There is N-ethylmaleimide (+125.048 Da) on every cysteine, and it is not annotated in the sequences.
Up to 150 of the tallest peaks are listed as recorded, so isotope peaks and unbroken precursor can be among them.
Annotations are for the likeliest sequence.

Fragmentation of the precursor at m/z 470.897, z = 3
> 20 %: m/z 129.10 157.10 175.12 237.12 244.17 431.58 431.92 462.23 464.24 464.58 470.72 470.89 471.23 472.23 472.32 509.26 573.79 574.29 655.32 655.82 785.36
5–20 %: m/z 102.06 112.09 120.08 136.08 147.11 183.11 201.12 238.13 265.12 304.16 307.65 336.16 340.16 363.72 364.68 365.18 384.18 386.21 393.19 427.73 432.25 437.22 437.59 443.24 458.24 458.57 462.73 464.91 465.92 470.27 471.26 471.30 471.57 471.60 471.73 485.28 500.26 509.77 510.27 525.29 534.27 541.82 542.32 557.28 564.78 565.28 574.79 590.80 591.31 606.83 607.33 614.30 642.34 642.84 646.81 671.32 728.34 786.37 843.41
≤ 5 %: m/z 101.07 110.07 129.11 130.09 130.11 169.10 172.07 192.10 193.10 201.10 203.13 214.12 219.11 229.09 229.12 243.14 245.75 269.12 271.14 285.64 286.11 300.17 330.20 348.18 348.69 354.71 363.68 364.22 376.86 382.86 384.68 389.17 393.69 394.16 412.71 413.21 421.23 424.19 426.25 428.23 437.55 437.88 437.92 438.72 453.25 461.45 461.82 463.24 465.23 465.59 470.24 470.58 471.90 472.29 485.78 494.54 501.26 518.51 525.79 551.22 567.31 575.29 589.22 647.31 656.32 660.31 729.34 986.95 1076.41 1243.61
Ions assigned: 175.12 y1 +R, 304.16 y2 +E, 285.64 y4++ +HE, 363.68 y5++ +R, 427.73 y6++ +K, 509.26 y7++ +Y, 573.79 y8++ +E, 382.86 y8+++, 655.32 y9++ +Y, 437.22 y9+++, 265.12 b2 +TY, 394.16 b3 +E, 500.26 y7-H2O++, 564.78 y8-H2O++, 646.81 y9-NH3++, 237.12 a2, 465.23 prec-NH3+++, 470.89 prec+++, 102.06 imm. E, 110.07 imm. H, 112.09 imm. R-NH3, 136.08 imm. Y, 238.13 a2 isotope, 428.23 y6++ isotope, 437.55 y9+++ isotope, 437.88 y9+++ 2nd isotope, 471.23 prec+++ isotope, 471.57 prec+++ 2nd isotope, 471.90 prec+++ 3rd isotope, 509.77 y7++ isotope, 510.27 y7++ 2nd isotope, 565.28 y8-H2O++ isotope, 574.29 y8++ isotope, 574.79 y8++ 2nd isotope, 575.29 y8++ 3rd isotope, 647.31 y9-NH3++ isotope, 655.82 y9++ isotope, 656.32 y9++ 2nd isotope
Proposed peptide: TYEYKRHEER
Conf.: 99%
Next best: none found
Share of listed intensity explained: 38% | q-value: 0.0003 | Source protein: GH01576p (msk, Q86NK4) | Protein positions: 160-169 | Measured neutral mass: 1409.669 Da | Residues the ladder does not order: H7-E8

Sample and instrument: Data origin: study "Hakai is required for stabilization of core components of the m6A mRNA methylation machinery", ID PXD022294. organism=Drosophila melanogaster. Conditions of this sample: strain: S2R+; material: cells; genotype: control knockdown (lacZ dsRNA). enzyme=trypsin. Spectra from Q Exactive Plus, fragmentation method HCD.